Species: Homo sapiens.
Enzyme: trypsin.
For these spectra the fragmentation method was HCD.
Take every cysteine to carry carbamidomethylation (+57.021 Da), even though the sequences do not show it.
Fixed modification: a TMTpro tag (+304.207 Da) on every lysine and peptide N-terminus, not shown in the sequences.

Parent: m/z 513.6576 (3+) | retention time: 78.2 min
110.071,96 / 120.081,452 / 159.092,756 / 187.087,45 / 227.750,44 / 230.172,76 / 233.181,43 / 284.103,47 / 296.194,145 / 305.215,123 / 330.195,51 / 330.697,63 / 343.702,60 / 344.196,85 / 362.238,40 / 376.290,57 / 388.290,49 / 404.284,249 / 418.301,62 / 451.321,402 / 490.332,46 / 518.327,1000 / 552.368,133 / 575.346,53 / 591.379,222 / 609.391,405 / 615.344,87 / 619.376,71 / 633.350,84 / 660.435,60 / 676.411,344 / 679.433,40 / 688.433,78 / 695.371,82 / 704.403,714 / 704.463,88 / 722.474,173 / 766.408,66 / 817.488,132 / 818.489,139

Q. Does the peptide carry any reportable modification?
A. Negative.

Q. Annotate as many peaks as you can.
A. 451.321 = y(1) +K; 552.368 = y(2) +T; 609.391 = y(3) +G; 722.474 = y(4) +L; 404.284 = b(1) +V; 518.327 = b(2) +N; 704.403 = b(3) +W; 817.488 = b(4) +L; 591.379 = y(3)-H2O; 296.194 = y(3)-H2O^2; 704.463 = y(4)-H2O; 376.290 = a(1); 490.332 = a(2); 676.411 = a(3); 159.092 = imm. W; 305.215 = cleaved tag; 818.489 = b(4) iso1

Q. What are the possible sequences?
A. VNWLLGTK
Assignment confidence: almost certain, 99%
Not ruled out: none

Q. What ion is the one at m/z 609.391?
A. m/z 609.391 is due to y(3), that is, the last 3 residues (GTK), charge 1+.